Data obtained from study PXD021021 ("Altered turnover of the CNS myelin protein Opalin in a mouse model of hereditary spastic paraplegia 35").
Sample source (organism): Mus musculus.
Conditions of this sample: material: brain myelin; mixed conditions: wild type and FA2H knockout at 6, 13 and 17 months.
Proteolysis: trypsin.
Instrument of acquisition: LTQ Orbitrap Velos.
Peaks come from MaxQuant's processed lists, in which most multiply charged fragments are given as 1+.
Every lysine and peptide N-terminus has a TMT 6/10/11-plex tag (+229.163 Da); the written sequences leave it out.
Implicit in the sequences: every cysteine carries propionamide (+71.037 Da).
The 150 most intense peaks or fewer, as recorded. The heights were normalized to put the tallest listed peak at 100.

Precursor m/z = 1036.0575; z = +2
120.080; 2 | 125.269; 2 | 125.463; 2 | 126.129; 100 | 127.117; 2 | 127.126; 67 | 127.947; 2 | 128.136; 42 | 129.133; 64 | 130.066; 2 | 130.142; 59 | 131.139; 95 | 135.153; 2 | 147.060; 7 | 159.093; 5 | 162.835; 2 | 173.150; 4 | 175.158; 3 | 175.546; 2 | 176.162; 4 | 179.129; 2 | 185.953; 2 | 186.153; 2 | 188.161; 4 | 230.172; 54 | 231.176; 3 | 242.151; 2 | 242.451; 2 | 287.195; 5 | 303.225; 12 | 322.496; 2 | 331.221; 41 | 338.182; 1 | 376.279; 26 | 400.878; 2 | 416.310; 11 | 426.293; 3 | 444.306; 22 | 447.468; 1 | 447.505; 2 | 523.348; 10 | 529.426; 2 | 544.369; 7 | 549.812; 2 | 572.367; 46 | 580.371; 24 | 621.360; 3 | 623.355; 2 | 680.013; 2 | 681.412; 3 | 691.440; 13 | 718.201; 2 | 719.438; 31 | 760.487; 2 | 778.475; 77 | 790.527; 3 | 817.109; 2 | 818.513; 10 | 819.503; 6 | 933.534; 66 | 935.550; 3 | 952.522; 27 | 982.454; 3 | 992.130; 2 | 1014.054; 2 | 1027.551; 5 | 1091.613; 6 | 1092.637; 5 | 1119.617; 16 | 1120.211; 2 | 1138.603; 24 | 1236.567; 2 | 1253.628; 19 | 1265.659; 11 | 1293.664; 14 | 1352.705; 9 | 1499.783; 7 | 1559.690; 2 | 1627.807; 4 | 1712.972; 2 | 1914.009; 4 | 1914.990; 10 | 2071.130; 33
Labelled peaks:
126.13	tag reporter
131.14	tag reporter
778.48	y5
127.13	tag reporter
933.53	b6
129.13	tag reporter
130.14	tag reporter
230.17	tag ion
572.37	b3
128.14	tag reporter
331.22	b1
2071.13	parent
719.44	b4
952.52	y6
376.28	y1
1138.60	y7
580.37	y3
444.31	b2
1253.63	y8
1119.62	b7
1293.66	b8
691.44	a4
303.23	a1
416.31	a2
818.51	b5
523.35	y2
1352.71	y9
544.37	a3
1499.78	y10
1091.61	a7
1027.55	parent-17^2+
159.09	imm(W)
231.18	tag ion iso1
681.41	y4
426.29	b2-18
242.15	IQ internal
120.08	imm(F)
Call: TIQFVDWCPTGFK (prob. 0.99)
Molecular formula: C92[13C]8H149N19[15N]2O24S; Theoretical neutral mass: 2070.1014 Da; Mass error: -0.5 ppm; Explained intensity: 89%; Backbone bonds with an ion: 12 of 12; Measured neutral mass: 2070.100 Da; Order taken from the database: none